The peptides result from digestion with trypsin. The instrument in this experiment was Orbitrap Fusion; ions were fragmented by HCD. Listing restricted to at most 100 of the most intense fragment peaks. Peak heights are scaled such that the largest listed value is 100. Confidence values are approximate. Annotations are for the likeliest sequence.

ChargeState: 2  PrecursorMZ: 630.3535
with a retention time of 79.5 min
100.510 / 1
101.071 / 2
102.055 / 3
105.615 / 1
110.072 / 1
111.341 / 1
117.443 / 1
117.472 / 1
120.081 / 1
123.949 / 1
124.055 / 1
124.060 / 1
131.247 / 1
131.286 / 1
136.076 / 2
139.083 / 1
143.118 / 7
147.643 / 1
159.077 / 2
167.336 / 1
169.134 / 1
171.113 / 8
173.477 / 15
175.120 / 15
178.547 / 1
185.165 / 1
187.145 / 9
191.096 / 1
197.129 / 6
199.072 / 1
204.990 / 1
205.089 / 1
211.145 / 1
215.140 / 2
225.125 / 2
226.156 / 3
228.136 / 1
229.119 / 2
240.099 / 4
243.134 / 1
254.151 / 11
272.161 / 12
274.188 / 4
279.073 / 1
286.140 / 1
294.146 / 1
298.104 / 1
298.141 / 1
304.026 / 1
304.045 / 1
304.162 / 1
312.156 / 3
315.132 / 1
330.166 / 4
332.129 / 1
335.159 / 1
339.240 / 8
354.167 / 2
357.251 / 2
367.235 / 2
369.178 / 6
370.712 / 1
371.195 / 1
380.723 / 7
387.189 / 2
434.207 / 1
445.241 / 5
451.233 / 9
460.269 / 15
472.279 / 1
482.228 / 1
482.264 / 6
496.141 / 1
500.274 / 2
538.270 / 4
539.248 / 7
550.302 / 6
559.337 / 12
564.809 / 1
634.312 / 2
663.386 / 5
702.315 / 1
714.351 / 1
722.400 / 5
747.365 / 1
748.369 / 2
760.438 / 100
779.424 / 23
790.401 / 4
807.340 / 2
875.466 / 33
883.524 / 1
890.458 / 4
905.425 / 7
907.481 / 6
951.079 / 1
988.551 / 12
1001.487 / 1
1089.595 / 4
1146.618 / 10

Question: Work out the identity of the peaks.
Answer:
y1: 175.120
y2: 304.162
y3: 451.233
y4: 550.302
y5: 663.386
y6: 760.438
y6^2: 380.723
y7: 875.466
y8: 988.551
y9: 1089.595
y10: 1146.618
b2: 171.113
b3: 272.161
b5: 500.274
y3-NH3: 434.207
y10-H2O^2: 564.809
b3-H2O: 254.151
b4-H2O: 367.235
b5-H2O: 482.264
a2: 143.118
a5: 472.279
int. GT: 159.077
int. TL-CO: 187.145
int. TL-H2O: 197.129
int. PL: 211.145
int. TL: 215.140
int. LD: 229.119
int. TLD-H2O: 312.156
int. TLD: 330.166
int. GTLD: 387.189
Imm-E: 102.055
Imm-F: 120.081

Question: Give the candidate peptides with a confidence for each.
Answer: LGTLDPLVFER - confident, 99%

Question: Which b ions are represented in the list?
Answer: b2, b3 and b5.

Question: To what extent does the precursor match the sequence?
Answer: m/z calculated: 630.3533. Resulting error: +0.2 ppm.